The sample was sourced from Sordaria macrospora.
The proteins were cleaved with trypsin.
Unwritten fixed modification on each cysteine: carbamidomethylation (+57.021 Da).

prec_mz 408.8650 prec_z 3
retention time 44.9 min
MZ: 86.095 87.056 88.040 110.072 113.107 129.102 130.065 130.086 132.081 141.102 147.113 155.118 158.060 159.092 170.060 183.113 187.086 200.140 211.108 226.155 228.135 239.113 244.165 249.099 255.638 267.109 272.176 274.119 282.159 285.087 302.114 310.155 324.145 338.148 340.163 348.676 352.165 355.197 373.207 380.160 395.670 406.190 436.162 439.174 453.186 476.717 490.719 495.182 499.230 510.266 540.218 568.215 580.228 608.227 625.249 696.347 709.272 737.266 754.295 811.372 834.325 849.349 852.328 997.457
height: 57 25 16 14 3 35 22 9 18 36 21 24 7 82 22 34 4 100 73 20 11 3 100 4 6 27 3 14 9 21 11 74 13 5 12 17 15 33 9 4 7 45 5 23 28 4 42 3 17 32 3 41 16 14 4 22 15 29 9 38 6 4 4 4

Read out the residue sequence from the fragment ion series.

From precursor m/z 408.8650 and charge 3+, the neutral mass comes to 1223.573 Da.

In the y series, reading runs from the C-terminus and begins at water plus a proton (19.018):
y1 147.113: +128.095 = K
y2 244.165: +97.052 = P
y3 373.207: +129.042 = E
y4 510.266: +137.059 = H
y5 696.347: +186.081 = W
y6 811.372: +115.025 = D
y7 997.457: +186.085 = W
Beyond the last y ion, up to the whole peptide (MH+): 227.12 = a mass that would fit A + R, or L/I + N, or Q + V

Combined: [gap 227.12]WDWHEPK. These steps give only the mass of each gap.

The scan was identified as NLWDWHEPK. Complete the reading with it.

NL weighs 227.127, for the gap of 227.12.
Whole peptide: calculated 1223.572 Da, measured 1223.573.

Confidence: 0.99
Fragment ions: 86.095 immonium L/I, 87.056 a1+, 88.040 immonium D, 110.072 immonium H, 129.102 y1-H2O+, 130.086 y1-NH3+, 147.113 y1+, 159.092 immonium W, 200.140 a2+, 211.108 b2-NH3+, 226.155 y2-H2O+, 228.135 b2+, 239.113 internal HE-CO, 244.165 y2+, 249.099 internal HE-H2O, 255.638 y4++, 267.109 internal HE, 274.119 internal WD-CO, 302.114 internal WD, 324.145 internal WH, 340.163 y5-NH3++, 348.676 y5++, 355.197 y3-H2O+, 373.207 y3+, 406.190 y6++, 439.174 internal DWH, 453.186 internal WHE, 490.719 y7-NH3++, 499.230 y7++, 510.266 y4+, 568.215 internal DWHE, 625.249 internal WDWH, 696.347 y5+, 811.372 y6+, 997.457 y7+